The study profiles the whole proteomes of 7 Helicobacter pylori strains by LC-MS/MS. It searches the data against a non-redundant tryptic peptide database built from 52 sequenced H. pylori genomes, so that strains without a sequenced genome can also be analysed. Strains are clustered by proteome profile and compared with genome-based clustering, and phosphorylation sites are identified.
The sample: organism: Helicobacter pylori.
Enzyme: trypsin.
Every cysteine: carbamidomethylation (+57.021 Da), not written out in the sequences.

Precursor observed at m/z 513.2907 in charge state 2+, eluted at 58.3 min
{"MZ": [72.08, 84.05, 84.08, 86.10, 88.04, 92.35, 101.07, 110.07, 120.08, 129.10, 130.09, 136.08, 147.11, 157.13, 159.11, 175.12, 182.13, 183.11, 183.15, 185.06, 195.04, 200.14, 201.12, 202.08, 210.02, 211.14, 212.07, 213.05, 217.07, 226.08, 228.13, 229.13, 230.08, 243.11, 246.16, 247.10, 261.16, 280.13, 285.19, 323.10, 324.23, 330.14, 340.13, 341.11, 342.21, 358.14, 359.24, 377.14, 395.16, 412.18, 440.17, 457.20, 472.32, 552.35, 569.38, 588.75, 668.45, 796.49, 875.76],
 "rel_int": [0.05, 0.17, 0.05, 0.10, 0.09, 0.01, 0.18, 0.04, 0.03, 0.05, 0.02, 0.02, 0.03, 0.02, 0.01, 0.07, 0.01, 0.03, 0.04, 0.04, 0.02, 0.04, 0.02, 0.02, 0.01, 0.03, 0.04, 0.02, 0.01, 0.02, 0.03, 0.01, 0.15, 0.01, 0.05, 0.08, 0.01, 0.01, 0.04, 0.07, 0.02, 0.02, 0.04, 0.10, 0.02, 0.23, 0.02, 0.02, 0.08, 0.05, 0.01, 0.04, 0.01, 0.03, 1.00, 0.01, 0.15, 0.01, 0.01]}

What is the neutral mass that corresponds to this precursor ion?
1024.567 Da, where the mass equals 2 times (m/z − 1.00728).

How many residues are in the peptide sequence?
It has 9 residues.

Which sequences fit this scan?
  DNQVPIIAR	99%

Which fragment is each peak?
y5+	569.38
b3+	358.14
Imm-Q	101.07
Imm-Q-NH3	84.05
y6+	668.45
b2+	230.08
b3-NH3+	341.11
Imm-L/I	86.10
a1+	88.04
y1+	175.12
y2+	246.16
Imm-V	72.08
y5++	285.19
internal QV-CO	200.14
b4+	457.20
b3-H2O+	340.13
internal PI-CO	183.15
b2-H2O+	212.07
y5-NH3+	552.35
internal PI	211.14
internal QV	228.13
a3+	330.14
b2-NH3+	213.05
a2+	202.08
y3-NH3+	342.21
internal PII	324.23
y3+	359.24
internal NQ	243.11
y4+	472.32
y2-NH3+	229.13
b4-NH3+	440.17

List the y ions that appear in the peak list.
y1, y2, y3, y4, y5 and y6.

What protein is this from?
Ribonuclease Y (rny, O25455, Helicobacter pylori), residues 487 to 495.

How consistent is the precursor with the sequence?
Against the calculated m/z of 513.2905, the error is +0.3 ppm.

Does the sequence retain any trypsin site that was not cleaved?
No, none.